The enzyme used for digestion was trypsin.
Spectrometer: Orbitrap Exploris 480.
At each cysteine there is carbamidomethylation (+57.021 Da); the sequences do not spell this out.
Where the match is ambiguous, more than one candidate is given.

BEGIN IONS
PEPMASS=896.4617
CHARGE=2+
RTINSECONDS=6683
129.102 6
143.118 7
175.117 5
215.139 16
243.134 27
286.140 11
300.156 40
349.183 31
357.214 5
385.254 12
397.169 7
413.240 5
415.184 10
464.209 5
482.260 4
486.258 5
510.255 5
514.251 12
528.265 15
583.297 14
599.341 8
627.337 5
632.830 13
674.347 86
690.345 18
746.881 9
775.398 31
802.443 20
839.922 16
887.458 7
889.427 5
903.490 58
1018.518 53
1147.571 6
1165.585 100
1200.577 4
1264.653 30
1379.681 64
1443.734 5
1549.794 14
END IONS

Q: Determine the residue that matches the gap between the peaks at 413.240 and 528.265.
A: The step is 115.025; aspartate (D) has residue mass 115.027 and matches it.

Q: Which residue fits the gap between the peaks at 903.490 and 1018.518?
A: A gap of 115.028 fits aspartate (D), residue mass 115.027.

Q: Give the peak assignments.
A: 175.117 y1 | 215.139 a2 | 243.134 b2 | 286.140 internal GID | 300.156 b3 | 349.183 y3 | 413.240 b4 | 415.184 internal EGID | 464.209 y4 | 510.255 b5-H2O | 528.265 b5 | 583.297 y10++ | 599.341 a6 | 627.337 b6 | 632.830 y11++ | 674.347 y6 | 690.345 y12++ | 746.881 y13++ | 775.398 y14++ | 802.443 y7 | 839.922 y15++ | 887.458 precursor-H2O++ | 889.427 b8 | 903.490 y8 | 1018.518 y9 | 1147.571 y10-H2O | 1165.585 y10 | 1264.653 y11 | 1379.681 y12 | 1443.734 b13 | 1549.794 y14

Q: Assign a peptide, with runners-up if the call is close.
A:
* LEGIDVFDTKPLDSSR (99%)

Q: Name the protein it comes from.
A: Cytochrome c oxidase subunit 4, mitochondrial (COX4, P04037), residues 75 to 90.

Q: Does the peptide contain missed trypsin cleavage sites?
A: No missed cleavages.

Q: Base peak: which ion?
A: Ion: y10. m/z: 1165.585. Corresponds to the last 10 residues (FDTKPLDSSR), charge 1+.